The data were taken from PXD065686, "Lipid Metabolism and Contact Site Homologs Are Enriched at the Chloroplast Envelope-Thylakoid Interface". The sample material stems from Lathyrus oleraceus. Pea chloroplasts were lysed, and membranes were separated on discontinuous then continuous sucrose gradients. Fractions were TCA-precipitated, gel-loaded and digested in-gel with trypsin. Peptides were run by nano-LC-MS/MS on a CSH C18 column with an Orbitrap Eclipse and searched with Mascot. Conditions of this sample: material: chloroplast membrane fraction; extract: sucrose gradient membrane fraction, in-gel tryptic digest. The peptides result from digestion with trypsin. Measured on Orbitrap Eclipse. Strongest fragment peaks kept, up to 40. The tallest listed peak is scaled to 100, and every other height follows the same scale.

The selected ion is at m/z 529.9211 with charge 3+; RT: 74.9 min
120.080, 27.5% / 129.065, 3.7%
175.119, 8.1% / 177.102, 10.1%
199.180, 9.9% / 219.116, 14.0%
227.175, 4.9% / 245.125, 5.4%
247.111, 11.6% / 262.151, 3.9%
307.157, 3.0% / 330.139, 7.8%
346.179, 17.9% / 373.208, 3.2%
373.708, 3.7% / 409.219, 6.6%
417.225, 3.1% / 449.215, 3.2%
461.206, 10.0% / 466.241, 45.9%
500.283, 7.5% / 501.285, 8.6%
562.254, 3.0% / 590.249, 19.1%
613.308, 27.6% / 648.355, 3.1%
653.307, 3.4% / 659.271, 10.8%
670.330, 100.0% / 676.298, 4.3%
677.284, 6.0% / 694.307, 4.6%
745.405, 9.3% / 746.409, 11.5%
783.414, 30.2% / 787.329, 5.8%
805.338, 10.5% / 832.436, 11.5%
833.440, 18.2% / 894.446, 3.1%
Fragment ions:
120.08  imm(F)
175.12  y_1
219.12  a_2
245.13  y_2-NH3
247.11  b_2
262.15  y_2
307.16  y_5^2
346.18  b_3
409.22  y_3
449.22  y_4-NH3
461.21  b_4
466.24  y_4
562.25  a_5
590.25  b_5
613.31  y_5
653.31  y_6-NH3
659.27  b_6-H2O
670.33  y_6
677.28  b_6
783.41  y_7
787.33  b_7-H2O
805.34  b_7
894.45  y_8-NH3
Match: M(ox)VVDESQLGFGFSR
Certainty: secure, 99%
Molecular formula: C69H106N18O23S
Error: +1.0 ppm
Intensity explained: 75%
Cleavages seen: 12 of 13
Protein's organism: Pisum sativum
Precursor neutral mass: 1586.741 Da
Order taken from the database: M1-V2